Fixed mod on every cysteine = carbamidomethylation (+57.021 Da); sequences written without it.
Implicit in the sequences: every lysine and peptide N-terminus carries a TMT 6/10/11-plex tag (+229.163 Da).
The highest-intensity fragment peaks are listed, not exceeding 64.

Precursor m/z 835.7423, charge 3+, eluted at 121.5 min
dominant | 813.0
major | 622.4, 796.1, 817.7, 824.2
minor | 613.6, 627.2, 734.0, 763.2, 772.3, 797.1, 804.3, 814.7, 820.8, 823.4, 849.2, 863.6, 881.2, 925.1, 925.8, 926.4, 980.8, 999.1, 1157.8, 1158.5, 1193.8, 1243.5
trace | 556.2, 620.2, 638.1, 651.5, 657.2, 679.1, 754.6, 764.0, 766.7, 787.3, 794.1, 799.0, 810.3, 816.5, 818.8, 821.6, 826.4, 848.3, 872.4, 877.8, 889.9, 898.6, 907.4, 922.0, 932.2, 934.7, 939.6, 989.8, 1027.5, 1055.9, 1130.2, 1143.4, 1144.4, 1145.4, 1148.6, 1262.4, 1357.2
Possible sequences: {"LNVAGSGGDDGAGGPAVATAEGNFAT": "fairly confident"}
Modifications: only the fixed ones
Formula: C102[13C]4H166N29[15N]O40
Monoisotopic mass: 2504.1982 Da
Mass error: +2.7 ppm
Matched intensity: 36%
Protein: Zinc finger and BTB domain-containing protein 7A (Zbtb7a, O88939)
Position in protein: 544-569
Organism: Mus musculus
Observed mass: 2504.205 Da
Order not shown by the fragments: L1-V3, G5-A12, P15-A16, T19-A20, N23-F24
Fragment ions: 556.2 is b3, 620.2 is y6-H2O, 622.4 is b12^2, 627.2 is b4, 638.1 is y6, 679.1 is b14^2, 763.2 is b16^2, 810.3 is y8, 813.0 is b17^2, 848.3 is b18^2, 881.2 is y9, 889.9 is b19-H2O^2, 999.1 is b21^2, 1027.5 is b22^2, 1144.4 is a11, 1148.6 is y12, 1157.8 is b24^2, 1193.8 is b25^2, 1243.5 is b12, 1262.4 is y14

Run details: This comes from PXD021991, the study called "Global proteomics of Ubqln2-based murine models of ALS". The study covers Homo sapiens and Mus musculus. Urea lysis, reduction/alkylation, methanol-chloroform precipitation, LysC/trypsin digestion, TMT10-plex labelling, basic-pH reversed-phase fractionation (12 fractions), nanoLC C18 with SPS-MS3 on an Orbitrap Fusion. Experimental condition: material: hippocampus; tmt channels: Ubqln2 knockout and wild type littermates mixed; method: TMT10-plex SPS-MS3, Orbitrap Fusion; fraction: 11. Protein cleavage by trypsin. Fragmentation | CID. Low-resolution MS/MS; allow 0.5 m/z on fragment masses.